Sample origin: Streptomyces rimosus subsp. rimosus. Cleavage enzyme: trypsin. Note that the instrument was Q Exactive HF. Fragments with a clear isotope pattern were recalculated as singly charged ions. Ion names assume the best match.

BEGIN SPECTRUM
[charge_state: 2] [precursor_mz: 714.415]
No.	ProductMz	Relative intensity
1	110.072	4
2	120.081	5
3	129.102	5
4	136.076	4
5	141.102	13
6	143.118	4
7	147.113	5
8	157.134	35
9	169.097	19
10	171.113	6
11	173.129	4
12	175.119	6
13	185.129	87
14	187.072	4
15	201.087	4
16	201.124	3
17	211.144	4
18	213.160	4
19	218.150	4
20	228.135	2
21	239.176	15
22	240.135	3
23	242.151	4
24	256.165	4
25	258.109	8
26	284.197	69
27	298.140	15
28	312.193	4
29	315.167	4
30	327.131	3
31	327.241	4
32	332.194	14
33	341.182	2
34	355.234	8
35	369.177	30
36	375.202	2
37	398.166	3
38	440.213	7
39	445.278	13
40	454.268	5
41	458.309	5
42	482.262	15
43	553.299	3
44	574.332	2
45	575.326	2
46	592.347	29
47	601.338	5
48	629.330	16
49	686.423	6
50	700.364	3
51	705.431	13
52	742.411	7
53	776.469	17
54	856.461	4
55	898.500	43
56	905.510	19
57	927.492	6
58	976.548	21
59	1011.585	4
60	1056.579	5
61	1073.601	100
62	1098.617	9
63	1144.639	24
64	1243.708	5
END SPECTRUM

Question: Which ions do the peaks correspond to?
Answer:
- y(1) +K, 147.113
- y(2) +A, 218.150
- y(3) +N, 332.194
- y(4) +L, 445.278
- y(5) +F, 592.347
- y(6) +I, 705.431
- y(7) +A, 776.469
- y(8) +E, 905.510
- y(9) +A, 976.548
- y(10) +P, 1073.601
- y(11) +A, 1144.639
- y(12) +V, 1243.708
- b(2) +AL, 185.129
- b(3) +V, 284.197
- b(4) +A, 355.234
- y(1)-H2O, 129.102
- y(2)-NH3, 201.124
- y(3)-NH3, 315.167
- y(5)-NH3, 575.326
- y(10)-NH3, 1056.579
- a(2), 157.134
- a(4), 327.241
- int(AP-CO), 141.102
- int(VA-CO), 143.118
- int(AP), 169.097
- int(VA), 171.113
- int(AE), 201.087
- int(LV), 213.160
- int(LN), 228.135
- int(APA), 240.135
- int(PAE), 298.140
- int(APAE), 369.177
- int(FLN), 375.202
- int(PAEAI), 482.262
- int(PAEAIF), 629.330
- immonium F, 120.081

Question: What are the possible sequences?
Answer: {"ALVAPAEAIFLNAK": "confident, 99%"}

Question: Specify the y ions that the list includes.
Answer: y1, y2, y3, y4, y5, y6, y7, y8, y9, y10, y11 and y12.

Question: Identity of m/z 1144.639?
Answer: The peak at m/z 1144.639 is assigned to y(11), which represents the last 11 residues (APAEAIFLNAK), charge 1+.

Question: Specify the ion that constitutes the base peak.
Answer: It is y(10) at m/z 1073.601: the last 10 residues (PAEAIFLNAK), charge 1+.

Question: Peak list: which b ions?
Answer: b2, b3 and b4.